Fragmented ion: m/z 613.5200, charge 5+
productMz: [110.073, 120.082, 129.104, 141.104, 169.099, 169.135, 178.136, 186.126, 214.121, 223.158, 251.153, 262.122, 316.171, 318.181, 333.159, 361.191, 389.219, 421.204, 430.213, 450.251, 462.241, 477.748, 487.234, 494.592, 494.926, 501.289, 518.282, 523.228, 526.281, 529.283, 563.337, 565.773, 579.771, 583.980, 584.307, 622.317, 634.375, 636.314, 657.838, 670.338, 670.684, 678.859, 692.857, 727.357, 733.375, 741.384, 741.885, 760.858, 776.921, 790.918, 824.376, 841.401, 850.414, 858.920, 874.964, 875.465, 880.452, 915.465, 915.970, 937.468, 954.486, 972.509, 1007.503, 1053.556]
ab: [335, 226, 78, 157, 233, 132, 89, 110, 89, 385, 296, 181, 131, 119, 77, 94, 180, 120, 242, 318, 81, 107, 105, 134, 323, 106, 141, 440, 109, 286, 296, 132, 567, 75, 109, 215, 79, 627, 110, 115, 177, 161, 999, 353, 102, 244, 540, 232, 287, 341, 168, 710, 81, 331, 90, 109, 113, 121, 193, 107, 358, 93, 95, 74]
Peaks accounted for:
110.073  H immonium
120.082  F immonium
129.104  y1-18
316.171  int PAF
318.181  y3
333.159  int AFN
361.191  int FNV
389.219  y4
421.204  y9^2
430.213  int PAFN
477.748  y10^2
494.926  y15^3
526.281  y5
529.283  int PAFNV
584.307  y12^2
657.838  y13^2
670.338  y7
727.357  y8
733.375  y15-17^2
741.885  y15^2
824.376  y9-17
841.401  y9
937.468  y10-17
954.486  y10
1053.556  y11
Proposed peptide: (ac)-HIADLAGNPDLILPVPAFNVINGGSHAGNK (fairly confident, 90%)
PTMs: acetylation on the N-terminus; Formula: C137H215N39O41; Share of listed intensity explained: 37%; Bonds covered: 11 of 29; From protein: Beta-enolase (ENO3, P13929); Taxon: Homo sapiens; Observed mass: 3062.564 Da; Residues whose order the peaks leave open: H1-V15, P16-A17, G24-S25, G28-K30

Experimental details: The sample material stems from Homo sapiens. Digestion: trypsin. The peptide ions were fragmented by HCD.